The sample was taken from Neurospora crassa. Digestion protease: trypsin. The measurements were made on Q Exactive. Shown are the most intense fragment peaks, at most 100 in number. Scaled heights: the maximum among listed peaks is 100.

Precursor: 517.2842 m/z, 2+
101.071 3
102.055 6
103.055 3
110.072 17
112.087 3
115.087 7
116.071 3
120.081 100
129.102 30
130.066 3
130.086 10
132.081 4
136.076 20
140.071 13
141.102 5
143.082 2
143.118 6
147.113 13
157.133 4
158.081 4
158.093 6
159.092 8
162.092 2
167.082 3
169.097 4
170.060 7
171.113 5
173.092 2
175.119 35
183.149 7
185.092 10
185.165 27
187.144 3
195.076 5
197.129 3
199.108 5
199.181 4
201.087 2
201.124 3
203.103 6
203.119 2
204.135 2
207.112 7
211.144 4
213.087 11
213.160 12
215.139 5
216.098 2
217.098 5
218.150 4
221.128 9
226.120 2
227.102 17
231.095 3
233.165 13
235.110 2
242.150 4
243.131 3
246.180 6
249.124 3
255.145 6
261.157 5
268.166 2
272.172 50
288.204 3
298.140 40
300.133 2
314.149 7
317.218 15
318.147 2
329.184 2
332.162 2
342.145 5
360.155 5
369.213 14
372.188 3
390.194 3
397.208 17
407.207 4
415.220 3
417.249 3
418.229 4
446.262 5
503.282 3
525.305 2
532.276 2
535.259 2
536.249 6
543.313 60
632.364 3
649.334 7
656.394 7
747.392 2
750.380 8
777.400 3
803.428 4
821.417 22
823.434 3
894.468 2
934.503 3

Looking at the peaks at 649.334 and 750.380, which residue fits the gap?
The step is 101.046; threonine (T) has residue mass 101.048 and matches it.

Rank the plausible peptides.
VLATLETMR (fairly confident, 90%)

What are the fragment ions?
immonium E (102.055); immonium R-NH3 (112.087); y1-NH3 (158.093); y1 (175.119); a2 (185.165); b2 (213.160); y3 (407.207); y4 (536.249); y5 (649.334); y6 (750.380); y7 (821.417); y8 (934.503)
Looks chimeric with: ETFIPEAVK/2 at m/z 517.28, with y1 (147.113); y2 (246.180); y3 (317.218); y4 (446.262); y5 (543.313); y6 (656.394)